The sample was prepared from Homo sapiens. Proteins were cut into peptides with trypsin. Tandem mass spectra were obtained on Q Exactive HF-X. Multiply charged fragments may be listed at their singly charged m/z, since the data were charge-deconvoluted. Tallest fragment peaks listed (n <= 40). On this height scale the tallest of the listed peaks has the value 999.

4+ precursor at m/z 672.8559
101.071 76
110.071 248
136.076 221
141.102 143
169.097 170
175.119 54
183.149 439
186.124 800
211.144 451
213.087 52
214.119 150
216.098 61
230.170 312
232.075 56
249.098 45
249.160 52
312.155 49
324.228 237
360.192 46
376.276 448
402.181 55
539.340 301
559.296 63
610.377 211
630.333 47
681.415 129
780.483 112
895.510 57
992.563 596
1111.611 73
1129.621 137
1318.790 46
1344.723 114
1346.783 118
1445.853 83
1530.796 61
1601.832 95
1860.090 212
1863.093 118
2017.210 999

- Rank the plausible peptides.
  1. NVPILYTASQAC[+57.0215]LQHPDVAAYK[+229.1629] (0.99)

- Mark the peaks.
  186.124 a2
992.563 y7
211.144 internal PI
376.276 y1
183.149 internal PI-CO
230.170 cleaved tag
539.340 y2
110.071 immonium H
324.228 internal PIL
136.076 immonium Y
610.377 y3
214.119 b2
1129.621 y8
681.415 y4
780.483 y5
1601.832 y12
101.071 immonium Q
1111.611 y8-H2O
1530.796 y11
216.098 internal SQ
895.510 y6
232.075 internal AC[+57.0215]
402.181 internal C[+57.0215]LQ
213.087 internal PD
312.155 internal PDV